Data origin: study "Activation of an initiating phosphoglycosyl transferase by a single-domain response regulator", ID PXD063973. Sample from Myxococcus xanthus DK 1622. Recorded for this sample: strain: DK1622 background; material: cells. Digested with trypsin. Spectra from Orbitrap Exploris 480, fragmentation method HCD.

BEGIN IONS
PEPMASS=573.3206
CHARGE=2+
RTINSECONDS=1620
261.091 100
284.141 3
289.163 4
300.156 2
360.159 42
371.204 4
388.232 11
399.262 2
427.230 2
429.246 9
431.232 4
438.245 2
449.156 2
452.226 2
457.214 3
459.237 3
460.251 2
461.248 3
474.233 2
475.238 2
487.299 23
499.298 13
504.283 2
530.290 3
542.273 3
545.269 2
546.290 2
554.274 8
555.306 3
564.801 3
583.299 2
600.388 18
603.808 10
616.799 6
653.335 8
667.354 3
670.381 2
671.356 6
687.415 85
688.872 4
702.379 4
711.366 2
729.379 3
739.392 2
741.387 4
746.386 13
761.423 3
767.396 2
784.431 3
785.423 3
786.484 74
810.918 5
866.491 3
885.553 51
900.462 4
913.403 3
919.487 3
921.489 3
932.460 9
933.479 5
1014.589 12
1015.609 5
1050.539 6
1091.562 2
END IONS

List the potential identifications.
#1 MEVVSLVVNR 0.99

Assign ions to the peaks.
{"b2": 261.09, "y2": 289.16, "b3": 360.16, "y3-NH3": 371.20, "y3": 388.23, "internal-VVSL": 399.26, "y4": 487.30, "y5": 600.39, "y6": 687.42, "y7": 786.48, "y8": 885.55, "y9": 1014.59}